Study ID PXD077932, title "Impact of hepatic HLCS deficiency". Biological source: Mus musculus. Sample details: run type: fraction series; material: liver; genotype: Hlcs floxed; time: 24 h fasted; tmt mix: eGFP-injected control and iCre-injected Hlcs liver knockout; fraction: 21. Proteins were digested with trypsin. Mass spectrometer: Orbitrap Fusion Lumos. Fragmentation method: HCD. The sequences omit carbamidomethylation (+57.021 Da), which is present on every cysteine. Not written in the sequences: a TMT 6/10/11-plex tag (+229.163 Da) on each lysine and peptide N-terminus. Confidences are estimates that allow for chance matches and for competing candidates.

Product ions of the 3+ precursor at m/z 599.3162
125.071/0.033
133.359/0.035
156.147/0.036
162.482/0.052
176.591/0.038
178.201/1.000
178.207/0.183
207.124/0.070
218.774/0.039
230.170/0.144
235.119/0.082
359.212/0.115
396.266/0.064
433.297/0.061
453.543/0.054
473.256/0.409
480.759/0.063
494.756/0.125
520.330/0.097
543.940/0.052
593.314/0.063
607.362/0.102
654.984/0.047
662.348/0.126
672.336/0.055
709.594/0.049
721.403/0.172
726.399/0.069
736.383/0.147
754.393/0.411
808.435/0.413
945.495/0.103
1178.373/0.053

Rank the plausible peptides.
{"ENPPSPHSNSSGK": "99%"}

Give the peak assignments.
808.44 → y6
754.39 → b5
473.26 → b2
721.40 → y5
736.38 → b5-H2O
230.17 → whole tag
662.35 → y11 2+
494.76 → b7 2+
359.21 → b1
945.50 → y7
607.36 → y4
520.33 → y3
235.12 → int. PH
207.12 → int. PH-CO
726.40 → a5
593.31 → prec-H2O 3+
433.30 → y2

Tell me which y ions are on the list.
y2, y3, y4, y5, y6, y7 and y11.